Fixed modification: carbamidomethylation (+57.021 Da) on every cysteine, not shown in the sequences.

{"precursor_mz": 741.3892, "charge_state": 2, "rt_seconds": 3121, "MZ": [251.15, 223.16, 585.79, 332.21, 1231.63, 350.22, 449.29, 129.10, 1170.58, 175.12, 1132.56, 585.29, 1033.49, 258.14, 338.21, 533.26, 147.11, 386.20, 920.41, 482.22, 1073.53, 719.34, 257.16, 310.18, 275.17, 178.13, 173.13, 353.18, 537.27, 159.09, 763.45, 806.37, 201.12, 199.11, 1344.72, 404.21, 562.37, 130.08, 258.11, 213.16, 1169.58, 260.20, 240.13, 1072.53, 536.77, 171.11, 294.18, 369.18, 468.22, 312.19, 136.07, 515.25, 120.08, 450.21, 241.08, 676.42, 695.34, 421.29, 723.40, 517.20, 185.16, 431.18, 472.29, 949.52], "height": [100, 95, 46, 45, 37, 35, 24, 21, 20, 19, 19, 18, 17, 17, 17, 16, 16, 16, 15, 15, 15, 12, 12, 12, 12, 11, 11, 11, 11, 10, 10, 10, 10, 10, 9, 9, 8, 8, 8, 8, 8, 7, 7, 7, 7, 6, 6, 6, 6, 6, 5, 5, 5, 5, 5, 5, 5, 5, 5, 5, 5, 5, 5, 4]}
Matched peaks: {"129.10": "y1-H2O", "130.08": "y1-NH3", "147.11": "y1", "159.09": "imm W", "185.16": "internal LV-CO", "213.16": "internal LV", "223.16": "a2", "251.15": "b2", "257.16": "y2-H2O", "258.11": "internal EQ", "258.14": "y2-NH3", "275.17": "y2", "332.21": "b3-H2O", "350.22": "b3", "386.20": "y3-H2O", "404.21": "y3", "421.29": "a4", "449.29": "b4", "515.25": "y4-H2O", "517.20": "internal NSWE", "533.26": "y4", "562.37": "b5", "676.42": "b6", "719.34": "y5", "763.45": "b7", "806.37": "y6", "920.41": "y7", "949.52": "b8", "1033.49": "y8", "1132.56": "y9", "1231.63": "y10", "1344.72": "y11"}
First choice: HLVVINSWEEQK
Posterior probability: 99%
Alternative assignments: none
Elemental formula: C67H104N18O20
Calculated mass: 1480.7674 Da
Matched intensity: 65%
Backbone bonds with an ion: 11 of 11
Organism: Homo sapiens
Order not fixed by the main ion series: none

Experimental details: Organism(s): Homo sapiens. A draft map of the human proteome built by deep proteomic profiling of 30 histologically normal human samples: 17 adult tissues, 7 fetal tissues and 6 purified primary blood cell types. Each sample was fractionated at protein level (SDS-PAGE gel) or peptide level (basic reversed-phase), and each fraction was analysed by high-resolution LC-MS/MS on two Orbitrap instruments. The sample: clinical group: histologically normal; time: fetal; material: liver; extract: basic reversed-phase peptide fractionation; method: basic reversed-phase fractionation, LTQ Orbitrap Elite; fraction: 17. Fragmentation mode: HCD.